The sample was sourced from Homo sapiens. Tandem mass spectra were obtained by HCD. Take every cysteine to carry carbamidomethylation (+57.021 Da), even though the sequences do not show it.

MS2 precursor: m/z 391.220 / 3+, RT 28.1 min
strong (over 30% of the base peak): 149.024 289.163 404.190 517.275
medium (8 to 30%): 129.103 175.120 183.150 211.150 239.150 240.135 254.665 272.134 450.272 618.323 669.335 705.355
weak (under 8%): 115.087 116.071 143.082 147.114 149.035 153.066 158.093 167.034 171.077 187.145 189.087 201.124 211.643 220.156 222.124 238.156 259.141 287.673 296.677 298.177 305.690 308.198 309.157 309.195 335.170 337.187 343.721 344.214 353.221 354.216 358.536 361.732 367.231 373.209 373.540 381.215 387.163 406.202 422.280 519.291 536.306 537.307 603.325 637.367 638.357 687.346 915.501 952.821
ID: QKPISTLDNR (prob. 99%)
Mods: none | Chemical formula: C49H86N16O17 | Calculated mass: 1170.6357 Da | Intensity explained: 59% | Backbone bonds with an ion: 8 of 9 | Measured neutral mass: 1170.638 Da
Ions assigned: 158.093 y1-NH3 | 171.077 int ST-H2O | 175.120 y1 | 189.087 int ST | 201.124 int IS | 239.150 b2-H2O | 240.135 b2-NH3 | 259.141 y4 2+ | 272.134 y2-NH3 | 289.163 y2 | 298.177 int PIS | 337.187 b3-NH3 | 354.216 b3 | 387.163 y3-NH3 | 404.190 y3 | 450.272 b4-NH3 | 517.275 y4 | 537.307 b5-NH3 | 618.323 y5 | 637.367 b6-H2O | 638.357 b6-NH3 | 687.346 y6-H2O | 705.355 y6 | 915.501 y8